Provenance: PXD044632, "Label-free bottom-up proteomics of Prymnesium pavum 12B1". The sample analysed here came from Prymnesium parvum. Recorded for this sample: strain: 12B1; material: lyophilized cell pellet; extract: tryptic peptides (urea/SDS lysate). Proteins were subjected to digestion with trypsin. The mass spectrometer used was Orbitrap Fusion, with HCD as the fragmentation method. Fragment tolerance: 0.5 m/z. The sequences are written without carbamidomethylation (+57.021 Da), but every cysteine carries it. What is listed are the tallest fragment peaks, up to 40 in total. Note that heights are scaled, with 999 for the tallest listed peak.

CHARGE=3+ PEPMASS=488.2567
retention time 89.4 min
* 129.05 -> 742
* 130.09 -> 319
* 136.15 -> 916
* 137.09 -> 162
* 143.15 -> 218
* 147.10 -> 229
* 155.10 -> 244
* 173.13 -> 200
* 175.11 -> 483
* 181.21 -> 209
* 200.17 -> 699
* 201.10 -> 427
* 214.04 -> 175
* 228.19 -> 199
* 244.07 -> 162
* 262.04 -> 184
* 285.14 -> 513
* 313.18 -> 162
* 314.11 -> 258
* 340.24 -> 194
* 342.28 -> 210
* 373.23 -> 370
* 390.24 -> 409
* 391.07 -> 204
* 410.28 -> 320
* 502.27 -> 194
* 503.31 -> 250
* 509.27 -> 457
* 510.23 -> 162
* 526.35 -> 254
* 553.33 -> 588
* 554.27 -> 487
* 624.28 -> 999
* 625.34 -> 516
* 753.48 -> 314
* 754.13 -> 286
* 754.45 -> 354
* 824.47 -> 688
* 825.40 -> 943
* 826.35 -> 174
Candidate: GAAVNLLAEAYQSR - near certain
Calculated mass: 1461.7576 Da
Error: -6.4 ppm
Explained intensity: 49%
Bonds covered: 9 of 13
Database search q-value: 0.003
Protein: Mg-protoporphyrin IX chelatase (AB1Y20_000090, A0AB34K4W5)
Protein positions: 591-604
Order not fixed by the main ion series: G1-A2, V4-L6, Q12-S13
Interpreted peaks: b2 (129.05) | Y immonium (136.15) | y1 (175.11) | b3 (200.17) | y3 (390.24) | b6-NH3 (509.27) | b6-NH3 isotope (510.23) | b6 (526.35) | y4 (553.33) | y5 (624.28) | y5 isotope (625.34) | y6 (753.48) | y7 (824.47)